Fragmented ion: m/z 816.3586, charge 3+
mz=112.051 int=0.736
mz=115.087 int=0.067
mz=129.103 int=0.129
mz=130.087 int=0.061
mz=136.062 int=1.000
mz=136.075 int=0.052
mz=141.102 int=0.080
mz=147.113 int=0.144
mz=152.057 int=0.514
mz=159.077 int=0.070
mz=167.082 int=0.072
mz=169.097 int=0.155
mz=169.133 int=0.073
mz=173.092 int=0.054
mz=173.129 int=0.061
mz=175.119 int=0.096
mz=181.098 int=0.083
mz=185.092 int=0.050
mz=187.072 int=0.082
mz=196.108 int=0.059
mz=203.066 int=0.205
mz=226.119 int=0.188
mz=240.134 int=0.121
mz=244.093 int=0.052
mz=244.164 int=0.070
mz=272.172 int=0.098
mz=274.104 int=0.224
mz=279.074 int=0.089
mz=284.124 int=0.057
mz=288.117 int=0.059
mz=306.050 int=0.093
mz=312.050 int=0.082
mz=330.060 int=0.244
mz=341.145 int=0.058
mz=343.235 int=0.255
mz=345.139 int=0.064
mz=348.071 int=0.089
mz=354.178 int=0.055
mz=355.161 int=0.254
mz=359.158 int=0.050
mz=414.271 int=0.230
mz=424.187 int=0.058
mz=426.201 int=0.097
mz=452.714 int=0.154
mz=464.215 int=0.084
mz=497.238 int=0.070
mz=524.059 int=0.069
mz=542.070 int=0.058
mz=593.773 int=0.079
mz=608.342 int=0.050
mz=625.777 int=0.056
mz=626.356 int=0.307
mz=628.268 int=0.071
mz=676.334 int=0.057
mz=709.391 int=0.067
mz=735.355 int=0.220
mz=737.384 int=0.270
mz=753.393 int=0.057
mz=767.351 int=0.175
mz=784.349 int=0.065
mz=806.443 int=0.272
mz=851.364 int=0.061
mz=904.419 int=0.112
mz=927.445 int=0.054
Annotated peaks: y(1) +K = 147.11; y(3) +PV = 343.24; y(4) +A = 414.27; y(6) +PD = 626.36; y(8) +PT[Phospho] = 904.42; y(8)++ = 452.71; b(2) +SD = 203.07; b(3) +A = 274.10; y(1)-H2O = 129.10; y(1)-NH3 = 130.09; y(6)-H2O = 608.34; y(7)-H3PO4 = 709.39; y(8)-H3PO4 = 806.44; b(5)-H2O = 424.19; internal APA = 240.13; internal GDA = 244.09; internal DAP = 284.12; internal TAD = 288.12; internal DATG = 345.14; internal DAPA = 355.16; internal DAAT = 359.16; internal PAADA = 426.20; internal PAADAA = 497.24
Peptide call: SDAPAADAATADATGDAAPT[Phospho]PDAPVK (strong)
Mods: phosphorylation on T20
Calculated monoisotopic mass: 2446.0537 Da
Cleavages seen: 7 of 25
Precursor neutral mass: 2446.054 Da
Order not fixed by the main ion series: S1-D2, P4-A18, P19-T20, P21-D22, P24-V25

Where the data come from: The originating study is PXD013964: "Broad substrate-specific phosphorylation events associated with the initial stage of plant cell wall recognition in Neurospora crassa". Sample organism: Neurospora crassa. Digestion enzyme: trypsin. Instrument | Q Exactive.